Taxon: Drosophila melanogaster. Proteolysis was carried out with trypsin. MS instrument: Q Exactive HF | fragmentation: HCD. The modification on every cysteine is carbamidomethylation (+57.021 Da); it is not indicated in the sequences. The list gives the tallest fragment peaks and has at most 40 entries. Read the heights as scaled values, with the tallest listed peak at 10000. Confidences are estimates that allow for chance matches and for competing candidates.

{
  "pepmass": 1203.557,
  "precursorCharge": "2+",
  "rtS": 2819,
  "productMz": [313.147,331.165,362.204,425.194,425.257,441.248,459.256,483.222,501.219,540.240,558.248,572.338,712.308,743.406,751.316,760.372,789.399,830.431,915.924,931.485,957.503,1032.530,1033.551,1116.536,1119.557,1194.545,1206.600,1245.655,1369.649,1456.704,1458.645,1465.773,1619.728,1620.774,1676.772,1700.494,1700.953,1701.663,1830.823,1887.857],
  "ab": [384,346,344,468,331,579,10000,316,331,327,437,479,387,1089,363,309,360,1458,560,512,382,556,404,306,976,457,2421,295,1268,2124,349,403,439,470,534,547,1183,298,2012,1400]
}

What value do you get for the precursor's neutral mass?
Mass (neutral) 2405.099 Da, computed as (m/z − 1.00728) × 2.

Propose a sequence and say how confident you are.
TSTTGAGPGGYSYSSTTSGNLPGGTK (99%)

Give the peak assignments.
362.204: y_4
459.256: y_5
572.338: y_6
743.406: y_8
830.431: y_9
931.485: y_10
1032.530: y_11
1119.557: y_12
1206.600: y_13
1369.649: y_14
1456.704: y_15
1619.728: y_16
1676.772: y_17
1830.823: y_19
915.924: y_19²⁺
1887.857: y_20
441.248: y_5-H2O
558.248: b_7-H2O
1194.545: parent-H2O²⁺
313.147: internal PGGT

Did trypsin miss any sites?
None present.

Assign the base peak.
m/z 459.256 is assigned as y_5, that is, the last 5 residues (PGGTK), charge 1+.

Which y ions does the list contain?
y4, y5, y6, y8, y9, y10, y11, y12, y13, y14, y15, y16, y17, y19 and y20.